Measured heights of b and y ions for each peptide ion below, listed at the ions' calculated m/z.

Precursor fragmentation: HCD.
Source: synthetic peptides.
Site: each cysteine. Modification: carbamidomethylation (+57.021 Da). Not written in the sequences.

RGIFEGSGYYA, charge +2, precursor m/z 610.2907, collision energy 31
> 253.118 410 = y2;
> 327.214 20 = b3;
> 474.282 40 = b4;
> 603.325 70 = b5;
> 660.346 40 = b6;
> 747.378 60 = b7;
> 804.400 660 = b8;
> 967.463 1000 = b9;
> 1130.526 30 = b10

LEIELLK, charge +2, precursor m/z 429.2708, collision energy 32
> 147.113 300 = y1;
> 243.134 1000 = b2;
> 260.197 350 = y2;
> 356.218 480 = b3;
> 373.281 320 = y3;
> 485.261 160 = b4;
> 502.324 240 = y4;
> 598.345 30 = b5;
> 615.408 740 = y5;
> 744.450 530 = y6

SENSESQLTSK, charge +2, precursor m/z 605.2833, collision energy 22
> 147.113 60 = y1;
> 217.082 840 = b2;
> 234.145 260 = y2;
> 331.125 230 = b3;
> 335.193 340 = y3;
> 418.157 160 = b4;
> 440.225 20 = y8++;
> 448.277 170 = y4;
> 497.246 660 = y9++;
> 547.199 190 = b5;
> 561.767 80 = y10++;
> 576.335 120 = y5;
> 634.231 30 = b6;
> 663.367 770 = y6;
> 762.290 50 = b7;
> 792.410 380 = y7;
> 875.374 120 = b8;
> 879.442 450 = y8;
> 993.485 1000 = y9;
> 1063.454 30 = b10

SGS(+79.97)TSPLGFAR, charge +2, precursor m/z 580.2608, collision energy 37
> 145.061 50 = b2;
> 175.119 120 = y1;
> 246.156 60 = y2;
> 312.059 20 = b3;
> 330.695 130 = y6++;
> 393.224 30 = y3;
> 450.246 410 = y4;
> 563.330 160 = y5;
> 660.383 1000 = y6;
> 747.415 360 = y7;
> 848.462 110 = y8

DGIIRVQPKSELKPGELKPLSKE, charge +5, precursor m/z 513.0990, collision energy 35
> 148.060 320 = y1;
> 173.056 160 = b2;
> 276.155 250 = y2;
> 278.166 70 = b5++;
> 286.140 210 = b3;
> 287.166 990 = y5++;
> 351.213 40 = y6++;
> 363.187 410 = y3;
> 366.545 650 = y10+++;
> 391.730 50 = b7++;
> 399.224 30 = b4;
> 407.755 60 = y7++;
> 409.243 10 = y11+++;
> 440.256 10 = b8++;
> 446.258 20 = b12+++;
> 446.938 30 = y12+++;
> 472.277 20 = y8++;
> 476.271 320 = y4;
> 500.787 180 = y9++;
> 504.303 30 = b9++;
> 518.963 70 = y14+++;
> 521.307 60 = b14+++;
> 540.314 120 = b15+++;
> 547.819 80 = b10++;
> 549.314 940 = y10++;
> 555.325 450 = b5;
> 573.324 1000 = y5;
> 583.328 100 = b16+++;
> 594.012 160 = y16+++;
> 613.361 90 = y11++;
> 621.023 80 = b17+++;
> 654.393 120 = b6;
> 663.721 120 = b18+++;
> 668.883 90 = b12++;
> 669.903 40 = y12++;
> 701.419 90 = y6;
> 732.930 190 = b13++;
> 734.424 30 = y13++;
> 777.940 100 = y14++;
> 782.452 450 = b7;
> 814.503 40 = y7;
> 874.489 40 = b16++;
> 879.505 10 = b8;
> 931.031 30 = b17++;
> 943.546 20 = y8;
> 1000.567 60 = y9;
> 1007.600 30 = b9;
> 1097.620 50 = y10